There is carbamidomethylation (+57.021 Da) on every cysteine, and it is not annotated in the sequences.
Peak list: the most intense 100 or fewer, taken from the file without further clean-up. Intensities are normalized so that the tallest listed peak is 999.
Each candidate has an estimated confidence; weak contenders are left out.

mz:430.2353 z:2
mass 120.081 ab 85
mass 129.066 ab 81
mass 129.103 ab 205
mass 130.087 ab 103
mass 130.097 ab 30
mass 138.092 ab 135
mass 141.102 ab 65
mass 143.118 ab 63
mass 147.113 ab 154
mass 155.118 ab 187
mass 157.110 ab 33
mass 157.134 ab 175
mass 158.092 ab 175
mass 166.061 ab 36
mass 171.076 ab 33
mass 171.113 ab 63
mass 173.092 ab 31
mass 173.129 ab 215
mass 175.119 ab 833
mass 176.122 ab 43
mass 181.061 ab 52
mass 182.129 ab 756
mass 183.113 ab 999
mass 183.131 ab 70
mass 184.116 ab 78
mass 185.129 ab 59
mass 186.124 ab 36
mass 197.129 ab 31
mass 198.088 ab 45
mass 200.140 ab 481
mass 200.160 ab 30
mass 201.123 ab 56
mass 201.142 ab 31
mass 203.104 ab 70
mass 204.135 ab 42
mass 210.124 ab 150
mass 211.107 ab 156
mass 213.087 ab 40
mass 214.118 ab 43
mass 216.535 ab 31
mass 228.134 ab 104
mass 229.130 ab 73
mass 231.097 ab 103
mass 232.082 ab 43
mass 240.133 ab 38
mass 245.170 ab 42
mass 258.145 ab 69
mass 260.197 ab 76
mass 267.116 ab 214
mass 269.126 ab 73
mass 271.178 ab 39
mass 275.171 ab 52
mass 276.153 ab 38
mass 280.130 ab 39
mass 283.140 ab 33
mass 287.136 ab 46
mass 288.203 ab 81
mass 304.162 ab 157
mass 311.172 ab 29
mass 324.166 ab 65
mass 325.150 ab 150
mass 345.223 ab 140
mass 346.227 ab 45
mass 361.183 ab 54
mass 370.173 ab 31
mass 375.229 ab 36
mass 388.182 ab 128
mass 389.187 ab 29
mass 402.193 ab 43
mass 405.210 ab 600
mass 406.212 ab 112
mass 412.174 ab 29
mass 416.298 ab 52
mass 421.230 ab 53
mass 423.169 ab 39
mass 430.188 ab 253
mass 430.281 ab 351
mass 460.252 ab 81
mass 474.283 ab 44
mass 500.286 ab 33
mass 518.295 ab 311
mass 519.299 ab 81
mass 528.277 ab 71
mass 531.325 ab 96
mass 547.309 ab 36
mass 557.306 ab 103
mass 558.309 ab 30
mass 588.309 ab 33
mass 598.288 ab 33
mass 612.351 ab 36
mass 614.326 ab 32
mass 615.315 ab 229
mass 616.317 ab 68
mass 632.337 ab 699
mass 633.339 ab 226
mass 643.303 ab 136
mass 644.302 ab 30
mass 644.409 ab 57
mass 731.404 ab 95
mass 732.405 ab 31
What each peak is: 157.11 [y1-18], 158.09 [y1-17], 175.12 [y1], 176.12 [y1 13C], 186.12 [int. VN-28], 200.14 [a2], 201.14 [a2 13C], 203.10 [int. TE-28], 210.12 [b2-18], 211.11 [b2-17], 213.09 [int. TE-18], 214.12 [int. VN], 228.13 [b2], 231.10 [int. TE], 287.14 [y2-17], 304.16 [y2], 324.17 [b3-18], 325.15 [b3-17], 388.18 [y3-17], 389.19 [y3-17 13C], 405.21 [y3], 406.21 [y3 13C], 421.23 [precursor-18(2+)], 500.29 [y4-18], 518.30 [y4], 519.30 [y4 13C], 614.33 [y5-18], 615.32 [y5-17], 616.32 [y5-17 13C], 632.34 [y5], 633.34 [y5 13C], 731.40 [y6], 732.41 [y6 13C]
Peptide call: QVNITER, 99%
PTMs: none | Formula: C35H62N12O13 | Calculated mass: 858.4559 Da | Mass error: +0.1 ppm | Bonds covered: 6 of 6 | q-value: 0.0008 | Precursor neutral mass: 858.456 Da

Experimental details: The study covers Candida albicans and Proteus mirabilis HI4320. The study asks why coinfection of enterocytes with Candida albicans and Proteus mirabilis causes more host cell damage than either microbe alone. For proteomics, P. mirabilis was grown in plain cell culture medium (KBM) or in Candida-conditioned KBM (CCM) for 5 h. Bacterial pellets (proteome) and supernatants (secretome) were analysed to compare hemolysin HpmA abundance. Conditions of this sample: strain: HI4320; medium: KBM cell culture medium; treatment: none (unconditioned medium); time: 5 h. The proteins were cleaved with trypsin. The mass spectrometer used for acquisition was Q Exactive HF.